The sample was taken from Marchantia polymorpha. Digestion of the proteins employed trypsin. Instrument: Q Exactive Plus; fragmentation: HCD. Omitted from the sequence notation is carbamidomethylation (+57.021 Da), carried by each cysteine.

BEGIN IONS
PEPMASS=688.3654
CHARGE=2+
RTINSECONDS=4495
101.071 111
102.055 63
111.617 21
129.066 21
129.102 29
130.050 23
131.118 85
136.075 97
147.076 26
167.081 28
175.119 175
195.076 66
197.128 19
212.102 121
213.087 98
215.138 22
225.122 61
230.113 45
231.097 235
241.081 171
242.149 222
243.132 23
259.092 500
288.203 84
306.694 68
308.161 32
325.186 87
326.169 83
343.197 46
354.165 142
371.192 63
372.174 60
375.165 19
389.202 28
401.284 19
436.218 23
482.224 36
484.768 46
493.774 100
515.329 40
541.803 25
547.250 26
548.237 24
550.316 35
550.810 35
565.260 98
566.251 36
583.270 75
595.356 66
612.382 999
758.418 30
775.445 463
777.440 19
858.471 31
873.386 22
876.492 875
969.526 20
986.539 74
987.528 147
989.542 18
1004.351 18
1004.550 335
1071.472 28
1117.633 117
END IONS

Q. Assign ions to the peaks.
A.
| m/z | ion |
|---|---|
| 175.12 | y1 +R |
| 288.20 | y2 +L |
| 401.28 | y3 +L |
| 515.33 | y4 +N |
| 612.38 | y5 +P |
| 306.69 | y5^2+ |
| 775.45 | y6 +Y |
| 876.49 | y7 +T |
| 1004.55 | y8 +Q |
| 1117.63 | y9 +L |
| 259.09 | b2 +EE |
| 372.17 | b3 +L |
| 595.36 | y5-NH3 |
| 758.42 | y6-NH3 |
| 986.54 | y8-H2O |
| 987.53 | y8-NH3 |
| 493.77 | y8-H2O^2+ |
| 550.32 | y9-H2O^2+ |
| 550.81 | y9-NH3^2+ |
| 241.08 | b2-H2O |
| 354.17 | b3-H2O |
| 482.22 | b4-H2O |
| 583.27 | b5-H2O |
| 102.06 | a1 |
| 231.10 | a2 |
| 212.10 | internal PN |
| 215.14 | internal EL-CO |
| 225.12 | internal EL-H2O |
| 230.11 | internal QT |
| 242.15 | internal LQ |
| 243.13 | internal EL |
| 325.19 | internal PNL |
| 343.20 | internal LQT |
| 371.19 | internal ELQ |
| 375.17 | internal YPN |
| 101.07 | immonium Q |
| 136.08 | immonium Y |

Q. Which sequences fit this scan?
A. EELQTYPNLLR (confidence 99%)

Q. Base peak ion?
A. m/z 612.382 corresponds to y5, i.e. the last 5 residues (PNLLR), charge 1+.

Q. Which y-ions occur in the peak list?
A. y1, y2, y3, y4, y5, y6, y7, y8 and y9.

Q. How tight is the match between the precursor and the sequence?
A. The deviation from the calculated m/z of 688.3644 is +1.4 ppm.